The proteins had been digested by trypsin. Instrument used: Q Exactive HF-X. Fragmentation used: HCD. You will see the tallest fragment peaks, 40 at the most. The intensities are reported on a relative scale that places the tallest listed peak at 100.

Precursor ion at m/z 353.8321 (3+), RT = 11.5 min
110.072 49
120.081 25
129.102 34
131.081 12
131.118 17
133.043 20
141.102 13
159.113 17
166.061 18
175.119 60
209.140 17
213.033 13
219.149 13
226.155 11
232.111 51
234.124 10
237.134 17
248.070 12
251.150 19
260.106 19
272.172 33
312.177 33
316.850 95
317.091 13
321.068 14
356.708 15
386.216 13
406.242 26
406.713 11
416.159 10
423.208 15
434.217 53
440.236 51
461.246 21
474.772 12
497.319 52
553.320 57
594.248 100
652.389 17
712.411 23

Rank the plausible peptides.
{"SC[+57.0215]C[+57.0215]VIQHR": "confident, 99%"}

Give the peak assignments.
imm H 110.072, imm C(cam) 133.043, y1 175.119, b2 248.070, y2 312.177, y6^2 406.713, y3-17 423.208, y3 440.236, y4 553.320, y5 652.389